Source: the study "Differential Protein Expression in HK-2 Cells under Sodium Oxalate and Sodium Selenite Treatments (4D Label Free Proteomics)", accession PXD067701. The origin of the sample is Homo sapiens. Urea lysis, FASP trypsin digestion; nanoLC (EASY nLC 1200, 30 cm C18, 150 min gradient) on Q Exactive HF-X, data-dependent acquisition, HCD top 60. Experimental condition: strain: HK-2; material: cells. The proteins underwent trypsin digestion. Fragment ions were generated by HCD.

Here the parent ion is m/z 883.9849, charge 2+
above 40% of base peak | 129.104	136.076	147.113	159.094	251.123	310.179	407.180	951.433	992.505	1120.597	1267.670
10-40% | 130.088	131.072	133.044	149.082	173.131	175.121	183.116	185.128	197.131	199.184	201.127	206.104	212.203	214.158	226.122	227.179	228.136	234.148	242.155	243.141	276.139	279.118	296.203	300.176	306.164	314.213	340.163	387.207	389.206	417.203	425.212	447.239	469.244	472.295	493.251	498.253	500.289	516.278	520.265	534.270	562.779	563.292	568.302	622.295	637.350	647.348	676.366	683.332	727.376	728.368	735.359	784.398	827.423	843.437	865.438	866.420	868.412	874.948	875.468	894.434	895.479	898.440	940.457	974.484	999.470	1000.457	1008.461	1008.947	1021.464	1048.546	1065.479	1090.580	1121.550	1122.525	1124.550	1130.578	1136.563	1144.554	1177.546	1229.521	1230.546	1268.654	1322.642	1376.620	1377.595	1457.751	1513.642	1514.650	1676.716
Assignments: y1 +K at 147.11; y2 +Y at 310.18; y3 +D at 425.21; y5 +LV at 637.35; y8 +PEE at 992.51; y9 +K at 1120.60; y10 +F at 1267.67; y11++ +W at 727.38; y13++ +SL at 827.42; b2 +IS at 201.13; b3 +L at 314.21; b4 +W at 500.29; b5 +F at 647.35; b9 at 1130.58; b12 +LVD at 1457.75; y1-H2O at 129.10; y1-NH3 at 130.09; y8-H2O at 974.48; b2-H2O at 183.12; b3-H2O at 296.20; a2 at 173.13; a4 at 472.30; precursor-NH3++ at 875.47; internal-SLW at 387.21; internal-LWF at 447.24; internal-SLWF at 534.27; internal-PEELV at 568.30; internal-PEELVD at 683.33; imm(Y) at 136.08; imm(W) at 159.09
Peptide: ISLWFKPEELVDYK
Probability: 99%
Calculated monoisotopic mass: 1765.9291 Da; Intensity explained: 37%; Backbone bonds with an ion: 10 of 13; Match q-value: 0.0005; From protein: Nucleoside diphosphate kinase B (NME2, P22392); Residues: 130-143; Organism: Homo sapiens; Observed mass: 1765.955 Da; Termini: one end was not made by the enzyme; Order not shown by the fragments: P7-E9, L10-V11